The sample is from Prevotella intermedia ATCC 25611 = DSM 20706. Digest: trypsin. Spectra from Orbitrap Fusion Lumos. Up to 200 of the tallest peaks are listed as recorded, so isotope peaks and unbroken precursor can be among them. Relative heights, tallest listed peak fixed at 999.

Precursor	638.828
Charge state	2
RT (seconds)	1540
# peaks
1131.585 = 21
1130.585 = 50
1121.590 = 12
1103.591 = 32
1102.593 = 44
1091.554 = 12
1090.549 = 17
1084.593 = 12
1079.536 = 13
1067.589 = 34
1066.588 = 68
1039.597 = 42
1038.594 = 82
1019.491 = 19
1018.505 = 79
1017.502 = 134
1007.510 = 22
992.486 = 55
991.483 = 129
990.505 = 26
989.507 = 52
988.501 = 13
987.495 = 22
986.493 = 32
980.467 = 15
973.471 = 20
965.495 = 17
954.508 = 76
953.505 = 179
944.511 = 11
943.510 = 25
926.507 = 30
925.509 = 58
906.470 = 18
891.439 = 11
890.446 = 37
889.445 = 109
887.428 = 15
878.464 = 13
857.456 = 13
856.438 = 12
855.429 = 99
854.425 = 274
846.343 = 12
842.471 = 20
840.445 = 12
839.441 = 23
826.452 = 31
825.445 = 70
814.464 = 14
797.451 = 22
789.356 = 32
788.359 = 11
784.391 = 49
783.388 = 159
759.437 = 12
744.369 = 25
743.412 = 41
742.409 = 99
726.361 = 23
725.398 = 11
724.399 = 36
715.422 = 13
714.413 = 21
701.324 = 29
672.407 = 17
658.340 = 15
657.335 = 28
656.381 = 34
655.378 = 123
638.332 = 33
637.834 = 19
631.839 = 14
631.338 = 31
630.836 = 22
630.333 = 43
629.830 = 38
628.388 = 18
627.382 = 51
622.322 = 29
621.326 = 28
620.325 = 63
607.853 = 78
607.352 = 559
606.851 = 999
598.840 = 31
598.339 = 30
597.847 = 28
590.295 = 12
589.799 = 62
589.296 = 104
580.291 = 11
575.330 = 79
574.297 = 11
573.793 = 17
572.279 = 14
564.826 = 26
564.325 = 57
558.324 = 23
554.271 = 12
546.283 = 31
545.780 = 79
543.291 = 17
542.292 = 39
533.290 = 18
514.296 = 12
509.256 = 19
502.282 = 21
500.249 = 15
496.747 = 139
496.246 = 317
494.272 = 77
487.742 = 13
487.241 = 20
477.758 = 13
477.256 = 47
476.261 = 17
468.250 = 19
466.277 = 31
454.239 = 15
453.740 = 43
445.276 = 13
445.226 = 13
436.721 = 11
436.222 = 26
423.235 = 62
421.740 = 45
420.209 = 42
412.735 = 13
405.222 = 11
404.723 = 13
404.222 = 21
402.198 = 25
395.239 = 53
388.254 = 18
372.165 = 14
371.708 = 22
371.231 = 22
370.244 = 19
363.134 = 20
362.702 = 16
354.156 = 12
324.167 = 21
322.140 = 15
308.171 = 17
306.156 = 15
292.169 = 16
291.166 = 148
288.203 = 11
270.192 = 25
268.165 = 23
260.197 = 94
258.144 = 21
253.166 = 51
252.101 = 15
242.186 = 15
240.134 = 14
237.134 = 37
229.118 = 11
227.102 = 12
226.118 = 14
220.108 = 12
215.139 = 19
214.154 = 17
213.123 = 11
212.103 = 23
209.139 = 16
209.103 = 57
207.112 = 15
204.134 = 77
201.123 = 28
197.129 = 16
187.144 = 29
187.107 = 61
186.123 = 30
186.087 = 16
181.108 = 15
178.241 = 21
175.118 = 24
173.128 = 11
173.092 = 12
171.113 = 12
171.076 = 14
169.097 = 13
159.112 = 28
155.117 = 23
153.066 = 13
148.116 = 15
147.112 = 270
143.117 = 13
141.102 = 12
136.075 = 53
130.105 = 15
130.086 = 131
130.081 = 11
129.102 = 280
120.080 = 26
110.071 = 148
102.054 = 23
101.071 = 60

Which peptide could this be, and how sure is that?
VSVHAYSLESGK, probability 99%

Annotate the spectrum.
immonium E (102.054) | immonium H (110.071) | y1-H2O (129.102) | y1-NH3 (130.086) | y1-H2O+i (130.105) | immonium Y (136.075) | y1 (147.112) | y1+i (148.116) | a2 (159.112) | b2-H2O (169.097) | y2-H2O (186.123) | b2 (187.107) | y2 (204.134) | b3-H2O (268.165) | y3 (291.166) | y3+i (292.169) | int(SVH-H2O) (306.156) | int(VHA) (308.171) | int(AYS) (322.140) | int(SVH) (324.167) | int(HAY) (372.165) | a4 (395.239) | y4-H2O (402.198) | y4 (420.209) | b4 (423.235) | a5 (466.277) | b5-H2O (476.261) | y9-H2O^2 (487.241) | y9-H2O^2+i (487.742) | b5 (494.272) | y9^2 (496.246) | y9^2+i (496.747) | y5 (533.290) | y10^2 (545.780) | y10^2+i (546.283) | y11-H2O^2 (580.291) | y11^2 (589.296) | y11^2+i (589.799) | y11^2+2i (590.295) | y6 (620.325) | y6+i (621.326) | precursor-H2O^2 (629.830) | precursor-H2O^2+i (630.333) | precursor-H2O^2+2i (630.836) | precursor-H2O^2+3i (631.338) | b6 (657.335) | b6+i (658.340) | b7-H2O (726.361) | b7 (744.369) | y7 (783.388) | y7+i (784.391) | b8-H2O (839.441) | b8-H2O+i (840.445) | y8 (854.425) | y8+i (855.429) | y8+2i (856.438) | b8 (857.456) | y9-H2O (973.471) | b9 (986.493) | b9+i (987.495) | b9+2i (988.501) | y9 (991.483) | y9+i (992.486) | y10 (1090.549) | y10+i (1091.554)